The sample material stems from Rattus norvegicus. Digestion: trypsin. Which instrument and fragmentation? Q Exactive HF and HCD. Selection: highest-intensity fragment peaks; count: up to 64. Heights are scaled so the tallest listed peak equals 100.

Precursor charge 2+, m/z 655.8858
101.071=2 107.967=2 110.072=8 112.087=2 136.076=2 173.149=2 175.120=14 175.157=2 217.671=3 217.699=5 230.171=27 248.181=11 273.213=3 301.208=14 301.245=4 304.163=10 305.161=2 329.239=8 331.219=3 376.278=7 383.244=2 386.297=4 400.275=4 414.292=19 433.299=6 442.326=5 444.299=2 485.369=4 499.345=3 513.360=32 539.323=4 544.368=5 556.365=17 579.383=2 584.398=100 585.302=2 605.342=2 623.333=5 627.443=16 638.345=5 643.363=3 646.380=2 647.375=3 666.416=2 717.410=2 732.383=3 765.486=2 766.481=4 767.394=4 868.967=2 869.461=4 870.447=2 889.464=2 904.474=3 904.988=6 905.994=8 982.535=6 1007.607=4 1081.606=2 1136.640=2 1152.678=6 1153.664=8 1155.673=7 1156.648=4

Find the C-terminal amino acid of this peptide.
It is arginine (R).

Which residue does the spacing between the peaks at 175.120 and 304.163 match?
Gap 129.043: glutamate (E), residue mass 129.043.

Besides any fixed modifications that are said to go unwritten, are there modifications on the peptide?
Yes, the peptide has a TMT 6/10/11-plex tag on the N-terminus.

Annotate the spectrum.
175.120 y(1) +R | 304.163 y(2) +E | 982.535 y(8) | 329.239 b(1) +[TMT6plex]-V | 442.326 b(2) +I | 579.383 b(3) +H | 666.416 b(4) +S | 765.486 b(5) +V | 383.244 b(5)²⁺ | 1007.607 b(7) +LE | 301.245 a(1) | 647.375 p-NH3²⁺ | 110.072 H immonium | 112.087 R-NH3 immonium | 230.171 whole tag

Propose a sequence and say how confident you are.
  [TMT6plex]-VIHSVLEER (99%)

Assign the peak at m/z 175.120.
m/z: 175.120 | Ion: y(1) | Description: the last residue (R), charge 1+

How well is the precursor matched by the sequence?
Taking 655.8851 as the calculated m/z, the error equals +1.0 ppm.

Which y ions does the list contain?
y1, y2 and y8.

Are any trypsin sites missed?
Zero missed sites.